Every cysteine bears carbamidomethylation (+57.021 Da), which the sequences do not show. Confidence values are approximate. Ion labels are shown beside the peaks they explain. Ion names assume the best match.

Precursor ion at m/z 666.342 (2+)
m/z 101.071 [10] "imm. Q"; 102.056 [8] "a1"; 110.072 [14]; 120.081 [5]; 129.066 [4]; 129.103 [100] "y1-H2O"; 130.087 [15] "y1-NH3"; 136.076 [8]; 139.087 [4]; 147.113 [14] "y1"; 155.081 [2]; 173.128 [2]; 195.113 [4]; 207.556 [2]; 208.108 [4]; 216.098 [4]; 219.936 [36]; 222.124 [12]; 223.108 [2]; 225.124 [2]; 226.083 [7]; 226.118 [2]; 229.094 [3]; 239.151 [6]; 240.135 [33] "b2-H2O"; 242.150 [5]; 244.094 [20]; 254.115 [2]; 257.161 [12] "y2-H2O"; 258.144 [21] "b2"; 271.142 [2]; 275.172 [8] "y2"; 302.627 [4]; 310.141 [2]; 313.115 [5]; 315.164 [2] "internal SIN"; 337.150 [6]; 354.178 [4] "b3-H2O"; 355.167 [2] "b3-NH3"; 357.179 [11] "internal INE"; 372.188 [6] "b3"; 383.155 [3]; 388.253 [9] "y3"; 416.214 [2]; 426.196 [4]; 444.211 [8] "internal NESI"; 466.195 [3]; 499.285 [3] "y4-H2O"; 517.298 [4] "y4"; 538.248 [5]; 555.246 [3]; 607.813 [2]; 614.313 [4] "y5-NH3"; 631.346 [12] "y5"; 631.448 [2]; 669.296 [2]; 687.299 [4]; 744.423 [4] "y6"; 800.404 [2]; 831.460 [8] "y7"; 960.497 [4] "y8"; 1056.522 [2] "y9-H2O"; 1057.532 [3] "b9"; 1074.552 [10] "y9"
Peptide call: EKNESINELQK
Probability correct: 99%
PTMs: none
Molecular formula: C55H94N16O22
Cleavages seen: 9 of 10
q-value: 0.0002
Neutral mass: 1330.669 Da

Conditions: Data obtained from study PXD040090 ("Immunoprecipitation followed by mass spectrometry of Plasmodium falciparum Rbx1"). Sample species: Plasmodium falciparum 3D7. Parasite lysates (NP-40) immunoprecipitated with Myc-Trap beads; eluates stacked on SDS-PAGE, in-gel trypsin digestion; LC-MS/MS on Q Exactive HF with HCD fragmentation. Sample details: genotype: episomal PfRbx1-myc expression; treatment: Myc-Trap immunoprecipitation; extract: anti-Myc immunoprecipitate eluate. Digestion was done with trypsin. Instrument: Q Exactive HF; fragmentation: HCD.